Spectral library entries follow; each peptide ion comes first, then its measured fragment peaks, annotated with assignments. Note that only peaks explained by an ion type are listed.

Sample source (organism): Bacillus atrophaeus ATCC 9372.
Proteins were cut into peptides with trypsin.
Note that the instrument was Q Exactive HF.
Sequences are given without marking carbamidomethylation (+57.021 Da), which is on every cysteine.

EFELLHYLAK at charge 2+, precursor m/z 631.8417
249.1227; 999 a(2)
129.1019; 693 y(1)-H2O
120.0806; 688 imm. F
147.1125; 677 y(1)
744.4416; 568 y(6)
857.5234; 496 y(7)
102.0553; 456 a(1)
622.8354; 438 precursor-H2O++
218.1497; 437 y(2)
494.2961; 424 y(4)
259.1080; 394 b(2)-H2O
986.5686; 393 y(8)
388.1498; 375 b(3)-H2O
110.0716; 330 imm. H
136.0756; 323 imm. Y
277.1161; 323 b(2)
130.0860; 302 y(1)-NH3
406.1583; 267 b(3)
331.2321; 260 y(3)
751.3768; 256 b(6)-H2O
414.2126; 221 int. LHY
914.4304; 200 b(7)-H2O
200.1390; 146 y(2)-H2O
301.1272; 142 int. HY
201.1230; 132 y(2)-NH3
243.1345; 124 int. EL
527.2969; 123 int. LLHY
501.2289; 122 b(4)-H2O
251.1494; 111 int. LH
484.7790; 102 y(8)-H2O++
567.3235; 90 y(9)++
364.2334; 78 int. LLH
215.1399; 77 int. EL-CO
How sure: secure

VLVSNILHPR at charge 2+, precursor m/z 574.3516
213.1593; 999 b(2)
836.4724; 925 y(7)
185.1645; 921 a(2)
935.5410; 794 y(8)
272.1709; 526 y(2)
86.0968; 436 imm. L/I
522.3126; 411 y(4)
409.2293; 327 y(3)
749.4420; 249 y(6)
635.3972; 158 y(5)
468.2739; 145 y(8)++
418.7391; 127 y(7)++
175.1189; 104 y(1)
312.2272; 84 b(3)
524.8149; 76 y(9)++
187.1071; 74 int. VS
110.0712; 69 imm. H
301.1486; 63 int. VSN
414.2316; 61 int. LVSN
626.3809; 52 b(6)
918.5126; 52 y(8)-NH3
315.1662; 51 int. SNI
375.2224; 48 y(6)++
1048.6262; 45 y(9)
202.0819; 44 int. SN
459.7622; 41 y(8)-NH3++
819.4448; 39 y(7)-NH3
255.1443; 30 y(2)-NH3
818.4578; 29 y(7)-H2O
496.2751; 29 b(5)-NH3
87.0556; 29 imm. N
732.4139; 27 y(6)-NH3
283.1400; 27 int. VSN-H2O
478.2724; 26 int. NILH
300.1909; 25 int. LVS
609.3535; 25 b(6)-NH3
159.1115; 25 int. VS-CO
How sure: secure

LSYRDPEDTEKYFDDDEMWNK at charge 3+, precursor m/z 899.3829
1206.5236; 999 b(10)
976.4324; 843 b(8)
635.3137; 741 b(5)
1199.4491; 678 y(9)
1362.5112; 646 y(10)
749.3374; 554 b(12)++
261.1557; 444 y(2)
1052.3876; 388 y(8)
937.3698; 380 y(7)
1334.6027; 341 b(11)
447.2344; 298 y(3)
861.3981; 260 b(7)
707.3187; 239 y(5)
578.2726; 228 y(4)
1178.5277; 177 a(10)
740.8385; 173 b(12)-NH3++
How sure: secure

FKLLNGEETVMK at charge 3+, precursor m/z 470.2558
129.1022; 999 y(1)-H2O
120.0809; 939 imm. F
278.1528; 580 y(2)
147.1126; 478 y(1)
478.2671; 344 y(4)
607.3151; 329 y(5)
102.0554; 277 imm. E
130.0862; 234 y(1)-NH3
199.1801; 213 int. LL-CO
389.2521; 165 b(3)
793.3787; 156 y(7)
276.1702; 153 b(2)
173.1285; 143 int. TV-CO
736.3651; 139 y(6)
502.3358; 138 b(4)
187.0708; 115 int. GE
589.2977; 113 y(5)-H2O
201.1234; 108 int. TV
377.2209; 102 y(3)
104.0530; 97 imm. M
159.0774; 86 int. GE-CO
631.3558; 81 y(11)++
599.3478; 72 b(5)-NH3
775.3541; 72 y(7)-H2O
227.1767; 68 int. LL
How sure: secure

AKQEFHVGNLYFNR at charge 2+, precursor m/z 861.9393
883.4394; 999 y(7)
1119.5676; 694 y(9)
982.5096; 549 y(8)
1266.6349; 430 y(10)
1395.6807; 313 y(11)
840.4353; 284 b(7)
753.8611; 269 y(12)-NH3++
741.3664; 256 b(6)
826.4161; 192 y(6)
853.4238; 182 precursor-NH3++
753.3634; 155 y(12)-H2O++
762.3735; 150 y(12)++
200.1390; 148 b(2)
713.3751; 142 a(6)
599.2908; 130 y(4)
175.1179; 129 y(1)
328.1968; 125 b(3)
852.9338; 107 precursor-H2O++
604.3057; 106 b(5)
812.4399; 101 a(7)
436.2304; 94 y(3)
457.2396; 80 b(4)
1523.7435; 80 y(12)
560.2891; 79 y(9)++
258.1078; 75 int. QE
289.1604; 75 y(2)
405.1764; 66 int. QEF
712.3757; 62 y(5)
576.3124; 60 a(5)
698.3350; 54 y(11)++
586.2944; 50 b(5)-H2O
1287.6328; 50 b(11)
1124.5898; 48 b(10)
387.1682; 41 int. QEF-H2O
1548.7540; 38 b(13)
633.8253; 37 y(10)++
272.1346; 36 y(2)-NH3
866.4108; 35 y(7)-NH3
1434.7284; 31 b(12)
How sure: secure

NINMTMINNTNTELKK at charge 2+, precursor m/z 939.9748
1061.5540; 999 y(9)
200.1391; 953 a(2)
228.1338; 859 b(2)
1174.6421; 803 y(10)
1406.7228; 723 y(12)
342.1773; 677 b(3)
1305.6802; 624 y(11)
1651.8152; 295 y(14)
947.5157; 281 y(8)
246.0899; 260 int. NM
833.4661; 198 y(7)
329.1270; 197 int. NMT-H2O
556.2516; 181 b(5)-H2O
687.2945; 176 b(6)-H2O
826.4026; 172 y(14)++
574.2584; 164 b(5)
347.1366; 162 int. NMT
473.2164; 157 b(4)
931.4719; 157 precursor-NH3++
732.4160; 153 y(6)
1044.5309; 148 y(9)-NH3
388.2886; 145 y(3)
1389.6874; 135 y(12)-NH3
129.1015; 130 y(1)-H2O
688.2758; 121 b(6)-NH3
557.2405; 121 b(5)-NH3
705.3033; 118 b(6)
218.0944; 115 int. NM-CO
1157.6084; 113 y(10)-NH3
325.1497; 111 b(3)-NH3
275.2067; 106 y(2)
818.3900; 95 b(7)
456.1898; 84 b(4)-NH3
147.1117; 78 y(1)
817.9124; 75 y(14)-NH3++
1288.6401; 75 y(11)-NH3
517.3303; 73 y(4)
324.1691; 71 b(3)-H2O
801.3610; 68 b(7)-NH3
211.1081; 65 b(2)-NH3
882.9420; 63 y(15)++
How sure: secure